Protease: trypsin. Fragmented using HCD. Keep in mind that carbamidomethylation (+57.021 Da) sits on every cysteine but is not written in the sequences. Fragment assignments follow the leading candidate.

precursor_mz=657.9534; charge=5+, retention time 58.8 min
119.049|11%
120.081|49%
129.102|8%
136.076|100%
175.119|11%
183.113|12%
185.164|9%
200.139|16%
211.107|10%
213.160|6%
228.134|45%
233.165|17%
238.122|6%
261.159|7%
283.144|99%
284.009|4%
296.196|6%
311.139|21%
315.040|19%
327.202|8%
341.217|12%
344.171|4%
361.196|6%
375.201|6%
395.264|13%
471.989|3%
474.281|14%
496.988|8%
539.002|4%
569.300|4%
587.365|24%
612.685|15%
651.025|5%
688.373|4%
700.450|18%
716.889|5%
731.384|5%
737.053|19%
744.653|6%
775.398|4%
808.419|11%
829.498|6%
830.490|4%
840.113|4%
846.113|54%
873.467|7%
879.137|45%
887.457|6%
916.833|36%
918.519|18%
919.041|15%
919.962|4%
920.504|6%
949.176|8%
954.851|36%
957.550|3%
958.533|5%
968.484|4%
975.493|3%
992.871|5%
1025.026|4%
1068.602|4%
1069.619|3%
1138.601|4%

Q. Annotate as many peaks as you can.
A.
mz,ion
175.119,y1 +R
361.196,y2 +W
474.281,y3 +L
587.365,y4 +I
700.450,y5 +I
829.498,y6 +E
957.550,y7 +Q
918.519,y13++
612.685,y13+++
651.025,y14+++ +D
737.053,y16+++ +EE
775.398,y17+++ +D
808.419,y18+++ +V
846.113,y19+++ +L
879.137,y20+++ +V
916.833,y21+++ +L
954.851,y22+++ +N
311.139,b2 +YF
344.171,y2-NH3
283.144,a2
185.164,internal LV-CO
200.139,internal LN-CO
213.160,internal LV
228.134,internal LN
233.165,internal FL-CO
261.159,internal FL
327.202,internal NLV
341.217,internal LNL
375.201,internal FLN
120.081,F immonium
136.076,Y immonium

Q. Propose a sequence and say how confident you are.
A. YFLNLVLVDEEDRRYFKQQEIILWR (confidence 99%)

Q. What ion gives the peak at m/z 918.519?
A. m/z 918.519 = y13++; the last 13 residues (RRYFKQQEIILWR), charge 2+.

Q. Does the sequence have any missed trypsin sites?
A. Number missed: 3, directly after R13, R14 and K17.

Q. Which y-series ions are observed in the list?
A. y1, y2, y3, y4, y5, y6, y7, y13, y14, y16, y17, y18, y19, y20, y21 and y22.

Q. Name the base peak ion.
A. m/z 136.076 corresponds to Y immonium, i.e. the immonium ion of tyrosine.